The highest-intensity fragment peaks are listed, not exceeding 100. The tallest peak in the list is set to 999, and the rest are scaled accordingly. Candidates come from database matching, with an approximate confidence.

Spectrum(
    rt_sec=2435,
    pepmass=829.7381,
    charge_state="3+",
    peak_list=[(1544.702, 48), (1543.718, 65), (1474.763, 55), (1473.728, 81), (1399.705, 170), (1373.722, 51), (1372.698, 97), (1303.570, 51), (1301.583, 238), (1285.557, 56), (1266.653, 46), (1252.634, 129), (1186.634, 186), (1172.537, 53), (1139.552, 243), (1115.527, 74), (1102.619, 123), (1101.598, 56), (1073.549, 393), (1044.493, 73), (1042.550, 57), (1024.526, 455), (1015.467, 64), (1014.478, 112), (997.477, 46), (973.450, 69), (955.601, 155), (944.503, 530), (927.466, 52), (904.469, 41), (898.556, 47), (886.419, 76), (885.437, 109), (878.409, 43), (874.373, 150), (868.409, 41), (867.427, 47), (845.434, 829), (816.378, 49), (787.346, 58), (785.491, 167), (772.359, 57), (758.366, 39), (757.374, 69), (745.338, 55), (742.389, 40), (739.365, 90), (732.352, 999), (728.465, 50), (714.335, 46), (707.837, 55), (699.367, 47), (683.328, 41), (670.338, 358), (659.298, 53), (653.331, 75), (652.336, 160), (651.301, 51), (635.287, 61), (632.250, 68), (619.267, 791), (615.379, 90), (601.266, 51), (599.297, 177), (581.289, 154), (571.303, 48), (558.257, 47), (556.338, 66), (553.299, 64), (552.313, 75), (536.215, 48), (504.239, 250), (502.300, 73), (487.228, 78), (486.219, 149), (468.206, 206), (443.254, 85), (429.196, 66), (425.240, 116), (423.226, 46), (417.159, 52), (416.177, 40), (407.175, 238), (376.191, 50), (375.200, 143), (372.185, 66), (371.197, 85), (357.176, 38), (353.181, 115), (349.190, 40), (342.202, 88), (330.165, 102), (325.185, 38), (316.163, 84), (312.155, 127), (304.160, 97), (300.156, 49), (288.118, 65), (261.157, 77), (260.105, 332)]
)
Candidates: {"EIQDLASQETGELEVLLDEAER": "secure, 99%"}
Chemical formula: C104H171N27O43 | Precursor mass error: -4.0 ppm | Bond coverage: 18 of 21 | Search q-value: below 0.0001 | Protein: Replicative DNA helicase (dnaB, Q1D285) | Location: 127-148 | Species: Myxococcus xanthus | Order not fixed by the main ion series: E1-Q3, E21-R22
Ions assigned: int(ETG) 288.12, int(DLA) 300.16, y2 304.16, int(LEV) 342.20, b3-H2O 353.18, int(IQD) 357.18, b3 371.20, y3 375.20, int(ASQE) 416.18, int(ETGE) 417.16, y7^2 423.23, int(GELE) 429.20, b4-H2O 468.21, b4 486.22, y4 504.24, b5-H2O 581.29, b5 599.30, y5-H2O 601.27, y5 619.27, b6-H2O 652.34, b6 670.34, y6-H2O 714.34, y6 732.35, b7-H2O 739.37, b7 757.37, y7 845.43, b8-H2O 867.43, b8-NH3 868.41, b8 885.44, y8-NH3 927.47, y8 944.50, b9 1014.48, y9 1073.55, b10 1115.53, b11 1172.54, y10 1186.63, b12 1301.58, y12 1372.70, y13 1473.73, b14 1543.72
Looks chimeric with: VC[+57.0215]FIDPFQGFVMAK/2 at m/z 829.91, with b2 260.11, y3 349.19, b3 407.18, b5 635.29, y9 1024.53, y10 1139.55, y11 1252.63, y12 1399.71

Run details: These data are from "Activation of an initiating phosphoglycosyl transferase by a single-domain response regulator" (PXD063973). Source organism: Myxococcus xanthus DK 1622. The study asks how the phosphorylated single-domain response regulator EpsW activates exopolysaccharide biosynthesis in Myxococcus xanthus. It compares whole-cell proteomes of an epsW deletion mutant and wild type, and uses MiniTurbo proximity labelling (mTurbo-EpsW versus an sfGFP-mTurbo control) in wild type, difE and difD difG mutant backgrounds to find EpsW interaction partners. Sample details: strain: DK1622 background; material: cells. The sample was digested using trypsin. Instrument used: Orbitrap Exploris 480. Fragmentation used: HCD.